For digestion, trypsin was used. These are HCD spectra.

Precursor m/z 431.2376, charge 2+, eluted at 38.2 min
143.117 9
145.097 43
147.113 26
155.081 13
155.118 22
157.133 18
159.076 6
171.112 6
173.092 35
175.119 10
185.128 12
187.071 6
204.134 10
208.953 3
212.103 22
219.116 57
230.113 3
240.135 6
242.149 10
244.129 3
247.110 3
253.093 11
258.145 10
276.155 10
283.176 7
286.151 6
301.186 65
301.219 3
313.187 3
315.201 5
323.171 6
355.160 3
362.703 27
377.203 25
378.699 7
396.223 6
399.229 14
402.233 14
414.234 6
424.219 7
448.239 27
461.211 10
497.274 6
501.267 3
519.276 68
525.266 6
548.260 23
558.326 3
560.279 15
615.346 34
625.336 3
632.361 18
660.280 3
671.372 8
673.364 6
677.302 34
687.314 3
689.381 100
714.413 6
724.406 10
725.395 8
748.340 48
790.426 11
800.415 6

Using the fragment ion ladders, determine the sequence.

Charge 2+ and m/z 431.2376 put the neutral mass of the precursor at 860.461 Da.

y ladder from the C-terminus, baseline water + proton = 19.018:
y1 147.113: +128.095 = K
y2 276.155: +129.042 = E
y3 377.203: +101.048 = T
y4 448.239: +71.036 = A
y5 519.276: +71.037 = A
y6 632.361: +113.085 = L/I
y7 689.381: +57.020 = G
y8 790.426: +101.045 = T
Intact peptide (MH+) less the final y ion: 71.04 = A

b series from the N-terminal end, starting value H+ (1.007):
b2 173.092: +172.085 = a gap that may be A + T (this step gives no order)
b3 230.113: +57.021 = G
b5 414.234: +184.121 = a gap that may be A + L/I (this step gives no order)

Answer: the peptide is ATGLAATEK, with calculated mass 860.460 Da. Caveat: nothing in these steps tells L from I.

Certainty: 0.99
Ion assignments:
143.12: int GL-CO
145.10: a2
147.11: y1
155.08: b2-H2O
157.13: int LA-CO
159.08: int TG
171.11: int GL
173.09: b2
185.13: int LA
212.10: b3-H2O
230.11: b3
242.15: int GLA
244.13: int AAT
258.15: y2-H2O
276.16: y2
313.19: int GLAA
377.20: y3
396.22: b5-H2O
414.23: b5
448.24: y4
501.27: y5-H2O
519.28: y5
632.36: y6
671.37: y7-H2O
689.38: y7
790.43: y8
Likely co-fragmented peptide: M[Oxidation]VGGVTPGK, charge 2, m/z 431.23; its peaks: y2 204.13, b2 247.11, y3 301.19, y4 402.23, y6 558.33, y7 615.35, y8 714.41